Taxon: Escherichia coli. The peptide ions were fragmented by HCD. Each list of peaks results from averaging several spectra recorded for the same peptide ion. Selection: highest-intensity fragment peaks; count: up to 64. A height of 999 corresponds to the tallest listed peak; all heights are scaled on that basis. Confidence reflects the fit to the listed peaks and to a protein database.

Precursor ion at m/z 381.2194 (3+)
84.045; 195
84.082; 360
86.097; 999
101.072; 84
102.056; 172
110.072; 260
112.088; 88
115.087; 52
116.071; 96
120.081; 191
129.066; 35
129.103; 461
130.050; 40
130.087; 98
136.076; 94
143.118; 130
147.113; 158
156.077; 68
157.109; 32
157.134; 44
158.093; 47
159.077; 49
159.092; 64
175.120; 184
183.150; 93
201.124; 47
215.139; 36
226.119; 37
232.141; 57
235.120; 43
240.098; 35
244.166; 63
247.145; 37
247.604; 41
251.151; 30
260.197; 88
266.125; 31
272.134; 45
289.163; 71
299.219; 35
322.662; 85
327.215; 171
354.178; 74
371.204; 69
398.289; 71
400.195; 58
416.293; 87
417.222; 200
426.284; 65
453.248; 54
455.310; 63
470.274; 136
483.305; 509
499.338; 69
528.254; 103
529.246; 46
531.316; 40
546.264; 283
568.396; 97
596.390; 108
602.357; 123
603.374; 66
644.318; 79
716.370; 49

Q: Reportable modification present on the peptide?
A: The answer is no.

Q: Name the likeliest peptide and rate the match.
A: RVAVGLEQNR, probability 99%

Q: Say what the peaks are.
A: 84.045 -> E-18 immonium, 86.097 -> L/I immonium, 101.072 -> Q immonium, 102.056 -> E immonium, 112.088 -> R-17 immonium, 120.081 -> b2-17^2+, 157.109 -> y1-18, 158.093 -> y1-17, 175.120 -> y1, 272.134 -> y2-17, 289.163 -> y2, 299.219 -> a3, 327.215 -> b3, 398.289 -> a4, 400.195 -> y3-17, 417.222 -> y3, 426.284 -> b4, 455.310 -> a5, 483.305 -> b5, 528.254 -> y4-18, 546.264 -> y4, 568.396 -> a6, 596.390 -> b6, 716.370 -> y6

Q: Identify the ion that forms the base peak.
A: Peak m/z 86.097 -> L/I immonium: the immonium ion of leucine or isoleucine.